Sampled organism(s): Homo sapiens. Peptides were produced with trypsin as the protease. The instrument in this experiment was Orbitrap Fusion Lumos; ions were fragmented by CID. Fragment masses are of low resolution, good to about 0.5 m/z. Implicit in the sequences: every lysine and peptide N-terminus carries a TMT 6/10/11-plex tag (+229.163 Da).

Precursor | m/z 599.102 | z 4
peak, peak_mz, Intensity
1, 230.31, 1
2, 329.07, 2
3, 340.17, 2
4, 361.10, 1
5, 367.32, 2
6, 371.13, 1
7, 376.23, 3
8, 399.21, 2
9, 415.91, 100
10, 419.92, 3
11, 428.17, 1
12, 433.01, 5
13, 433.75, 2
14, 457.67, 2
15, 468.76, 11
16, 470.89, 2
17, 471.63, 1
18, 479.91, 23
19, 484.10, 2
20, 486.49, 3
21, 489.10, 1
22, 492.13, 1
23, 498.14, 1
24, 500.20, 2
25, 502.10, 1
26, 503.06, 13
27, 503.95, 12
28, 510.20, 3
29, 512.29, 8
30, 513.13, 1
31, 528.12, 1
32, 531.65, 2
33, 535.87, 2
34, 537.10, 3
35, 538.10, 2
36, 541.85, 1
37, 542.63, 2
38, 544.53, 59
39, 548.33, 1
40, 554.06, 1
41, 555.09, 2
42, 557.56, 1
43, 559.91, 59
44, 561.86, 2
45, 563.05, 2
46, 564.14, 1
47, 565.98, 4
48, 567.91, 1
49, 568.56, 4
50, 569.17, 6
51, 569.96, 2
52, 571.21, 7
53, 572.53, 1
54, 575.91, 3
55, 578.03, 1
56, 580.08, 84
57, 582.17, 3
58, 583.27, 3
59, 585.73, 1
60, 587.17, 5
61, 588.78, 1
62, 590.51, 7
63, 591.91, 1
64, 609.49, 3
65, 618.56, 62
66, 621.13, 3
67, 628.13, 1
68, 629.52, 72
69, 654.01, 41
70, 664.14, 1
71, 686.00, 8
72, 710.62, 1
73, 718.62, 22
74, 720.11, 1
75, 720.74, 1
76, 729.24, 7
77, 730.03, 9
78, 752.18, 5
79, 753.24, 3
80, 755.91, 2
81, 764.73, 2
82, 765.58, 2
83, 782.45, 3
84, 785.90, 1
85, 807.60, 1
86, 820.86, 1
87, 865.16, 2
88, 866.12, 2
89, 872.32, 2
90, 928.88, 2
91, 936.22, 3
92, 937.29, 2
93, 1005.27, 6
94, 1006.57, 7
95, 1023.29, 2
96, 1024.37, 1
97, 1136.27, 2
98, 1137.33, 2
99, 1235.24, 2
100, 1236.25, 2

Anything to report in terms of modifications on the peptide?
No modifications to list.

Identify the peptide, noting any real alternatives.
{"TYEEIASLVAEQPKK": "99%"}

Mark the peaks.
y1 = 376.23, y2²⁺ = 367.32, y3²⁺ = 415.91, y4²⁺ = 479.91, y5²⁺ = 544.53, y6²⁺ = 580.08, y7²⁺ = 629.52, y8²⁺ = 686.00, b4 = 752.18, b6²⁺ = 468.76, b7²⁺ = 512.29, b9²⁺ = 618.56, b10²⁺ = 654.01, b11²⁺ = 718.62, b12²⁺ = 782.45, b8-H2O²⁺ = 559.91, b9-H2O²⁺ = 609.49, b4+i = 753.24

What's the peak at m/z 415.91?
The signal at m/z 415.91 is annotated y3²⁺: the last 3 residues (PKK), charge 2+.

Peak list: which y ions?
y1, y2, y3, y4, y5, y6, y7 and y8.